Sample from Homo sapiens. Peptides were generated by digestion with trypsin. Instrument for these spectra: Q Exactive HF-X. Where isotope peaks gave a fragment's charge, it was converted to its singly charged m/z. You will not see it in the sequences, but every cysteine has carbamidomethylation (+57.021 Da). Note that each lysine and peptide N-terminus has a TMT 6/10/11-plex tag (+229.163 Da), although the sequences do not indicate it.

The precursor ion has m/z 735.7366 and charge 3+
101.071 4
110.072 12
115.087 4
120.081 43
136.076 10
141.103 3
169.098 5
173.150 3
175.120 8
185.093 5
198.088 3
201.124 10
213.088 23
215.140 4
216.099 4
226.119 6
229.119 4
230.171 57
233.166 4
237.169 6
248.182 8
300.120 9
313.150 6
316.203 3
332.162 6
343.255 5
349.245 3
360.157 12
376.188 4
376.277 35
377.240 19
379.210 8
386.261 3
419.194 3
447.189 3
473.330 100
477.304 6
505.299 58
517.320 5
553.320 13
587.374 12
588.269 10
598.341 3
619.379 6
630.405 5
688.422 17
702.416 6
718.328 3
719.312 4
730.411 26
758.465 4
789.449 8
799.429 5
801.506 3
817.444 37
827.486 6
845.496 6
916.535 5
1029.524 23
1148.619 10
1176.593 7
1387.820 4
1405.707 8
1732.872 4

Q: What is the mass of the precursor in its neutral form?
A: Using (m/z − 1.00728) × 3, the mass is 2204.188 Da.

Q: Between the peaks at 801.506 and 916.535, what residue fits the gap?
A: Measured gap 115.029 versus residue mass 115.027: a match to aspartate (D).

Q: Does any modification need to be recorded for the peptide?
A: No, there is none to report.

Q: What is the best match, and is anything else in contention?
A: FQPQSPDFLDITNPK
Estimated confidence: 0.99

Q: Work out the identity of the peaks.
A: y_2 at 473.330, b_2 at 505.299, intact tag at 230.171, immonium F at 120.081, b_5 at 817.444, y_1 at 376.277, b_4 at 730.411, internal PD at 213.088, b_7 at 1029.524, b_1 at 377.240, y_4 at 688.422, internal PDF at 360.157, y_3 at 587.374, internal PDFLD at 588.269, internal LD-CO at 201.124, internal SPD at 300.120, a_5 at 789.449, b_8 at 1176.593, a_4 at 702.416, y_2++ at 237.169, internal QP at 226.119, a_2 at 477.304, internal PQS at 313.150, y_6 at 916.535, b_5-H2O at 799.429, internal SP at 185.093, internal QS at 216.099, internal LD at 229.119, immonium Q at 101.071, internal DFL at 376.188, internal IT at 215.140, b_13 at 1732.872, internal QS-H2O at 198.088, y_5 at 801.506, internal SPDF at 447.189, a_1 at 349.245

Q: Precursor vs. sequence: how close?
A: Theoretical m/z 735.7367; mass error -0.2 ppm.